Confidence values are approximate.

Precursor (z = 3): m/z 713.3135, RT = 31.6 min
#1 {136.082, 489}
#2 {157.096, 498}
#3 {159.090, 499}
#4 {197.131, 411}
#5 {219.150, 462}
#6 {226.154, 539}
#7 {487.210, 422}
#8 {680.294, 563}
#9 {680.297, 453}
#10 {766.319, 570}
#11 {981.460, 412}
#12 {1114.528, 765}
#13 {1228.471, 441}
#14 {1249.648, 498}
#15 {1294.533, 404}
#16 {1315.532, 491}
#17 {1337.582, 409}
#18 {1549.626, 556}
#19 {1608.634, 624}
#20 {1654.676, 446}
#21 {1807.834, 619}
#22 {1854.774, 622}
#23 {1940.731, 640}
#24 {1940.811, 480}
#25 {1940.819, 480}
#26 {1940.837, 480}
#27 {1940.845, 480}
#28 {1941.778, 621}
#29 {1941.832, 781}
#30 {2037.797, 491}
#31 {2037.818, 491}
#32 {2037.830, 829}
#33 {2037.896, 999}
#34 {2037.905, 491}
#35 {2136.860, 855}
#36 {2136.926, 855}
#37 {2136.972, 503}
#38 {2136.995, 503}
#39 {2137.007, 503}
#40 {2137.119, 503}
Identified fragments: imm W (159.090) | b2 (197.131) | y17^3 (680.297) | y9 (1114.528) | y15 (1854.774) | y16 (1941.832)
Peptide: VPSAEDFYDCRVEHWGLD - 60%; else something else - 40%

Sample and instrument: The biological material was derived from Homo sapiens. Sample conditions: run type: fraction series; strain: IHW09031; material: HLA-homozygous B lymphoblastoid cells; medium: RPMI with 15% fetal bovine serum and sodium pyruvate; extract: HLA-DQ-bound peptides (SPVL3 antibody affinity eluate); fraction: RP-HPLC fraction 24. No digest: the peptides were measured without adding a protease. Instrument | TripleTOF 5600.